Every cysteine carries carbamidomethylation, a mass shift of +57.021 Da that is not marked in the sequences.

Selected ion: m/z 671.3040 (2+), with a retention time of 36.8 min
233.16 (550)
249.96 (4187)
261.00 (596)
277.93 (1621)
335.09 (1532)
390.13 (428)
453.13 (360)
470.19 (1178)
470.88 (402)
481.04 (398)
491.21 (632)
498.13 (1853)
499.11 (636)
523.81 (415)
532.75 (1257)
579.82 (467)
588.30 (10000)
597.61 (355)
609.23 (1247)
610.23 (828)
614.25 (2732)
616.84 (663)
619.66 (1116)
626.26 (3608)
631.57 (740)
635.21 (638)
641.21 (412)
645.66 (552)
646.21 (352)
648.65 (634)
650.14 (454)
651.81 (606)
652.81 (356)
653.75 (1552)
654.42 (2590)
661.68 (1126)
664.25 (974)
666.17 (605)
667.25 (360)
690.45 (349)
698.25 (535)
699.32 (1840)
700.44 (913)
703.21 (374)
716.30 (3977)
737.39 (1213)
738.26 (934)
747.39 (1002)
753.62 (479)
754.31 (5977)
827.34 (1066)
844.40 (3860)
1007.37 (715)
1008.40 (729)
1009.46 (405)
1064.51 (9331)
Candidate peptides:
1. NYGYQQPTEGGK: very high
Formula: C58H84N16O21; Theoretical neutral mass: 1340.5997 Da; Precursor error: -4.7 ppm; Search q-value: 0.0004; Protein: Serine protease (dsmv_0680, S7TH85); Protein's organism: Desulfococcus multivorans; Observed mass: 1340.593 Da
Identified fragments:
249.96  a2
335.09  b3
390.13  y4
470.19  a4
481.04  b4-17
491.21  y5
498.13  b4
499.11  b4 isotope
532.75  y10^2+
588.30  y6
609.23  b5-17
614.25  y11^2+
626.26  b5
698.25  y7-18
699.32  y7-17
700.44  y7-17 isotope
716.30  y7
754.31  b6
827.34  y8-17
844.40  y8
1007.37  y9
1064.51  y10

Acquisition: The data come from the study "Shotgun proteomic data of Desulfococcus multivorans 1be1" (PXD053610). This one is from Desulfococcus multivorans DSM 2059. The sample: strain: 1be1 (DSM 2059); material: cells; extract: whole-cell lysate, tryptic digest (soluble proteins, shotgun). enzyme=trypsin. Spectrometer: Bruker Daltonics amaZon series. Fragment m/z values are accurate only to about 0.5.